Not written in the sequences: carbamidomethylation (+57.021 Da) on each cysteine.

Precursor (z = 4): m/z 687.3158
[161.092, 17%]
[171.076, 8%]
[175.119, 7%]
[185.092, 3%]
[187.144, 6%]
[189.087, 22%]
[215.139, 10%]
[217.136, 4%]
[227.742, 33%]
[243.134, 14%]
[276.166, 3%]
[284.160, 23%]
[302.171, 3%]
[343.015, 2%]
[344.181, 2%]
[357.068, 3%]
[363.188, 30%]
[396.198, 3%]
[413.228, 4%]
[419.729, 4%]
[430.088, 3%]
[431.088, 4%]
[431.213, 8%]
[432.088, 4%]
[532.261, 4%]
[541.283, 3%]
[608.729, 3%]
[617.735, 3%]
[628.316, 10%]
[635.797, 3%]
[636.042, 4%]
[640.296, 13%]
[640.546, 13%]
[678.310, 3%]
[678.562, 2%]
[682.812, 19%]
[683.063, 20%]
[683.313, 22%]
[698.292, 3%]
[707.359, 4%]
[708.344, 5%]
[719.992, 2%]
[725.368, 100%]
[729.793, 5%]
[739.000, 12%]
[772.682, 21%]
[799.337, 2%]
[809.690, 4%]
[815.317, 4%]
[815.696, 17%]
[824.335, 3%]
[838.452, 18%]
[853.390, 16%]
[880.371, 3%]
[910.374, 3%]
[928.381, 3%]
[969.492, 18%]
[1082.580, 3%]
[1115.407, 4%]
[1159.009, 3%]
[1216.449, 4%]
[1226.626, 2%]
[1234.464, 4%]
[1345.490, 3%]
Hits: {"STLETGCTEHICMGSIMLPSQHTR": "99%"}
Error: -0.1 ppm | Matched intensity: 81% | Bonds covered: 15 of 23 | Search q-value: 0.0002 | Order not fixed by the main ion series: S1-T2, C7-M13, G14-S15
Assignments:
161.092: a2
171.076: b2-H2O
175.119: y1
185.092: PS internal
187.144: TL-CO internal
189.087: b2
215.139: TL internal
243.134: LE internal
276.166: y2
284.160: b3-H2O
302.171: b3
344.181: TLE internal
363.188: y6++
396.198: y3-NH3
413.228: y3
419.729: y7++
431.213: b4
532.261: b5
541.283: y4
628.316: y5
640.296: y22++++
640.546: y22++++ isotope
682.812: p-H2O++++
683.063: p-NH3++++
683.313: p-NH3++++ isotope
707.359: y6-H2O
708.344: y6-NH3
719.992: y18+++
725.368: y6
739.000: y19+++
772.682: y20+++
815.696: y21+++
838.452: y7
853.390: y22+++
880.371: b16-H2O++
969.492: y8
1082.580: y9
1159.009: b21-NH3++
1226.626: y11

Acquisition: Enzymatic digestion was performed using trypsin. Frag. method: HCD.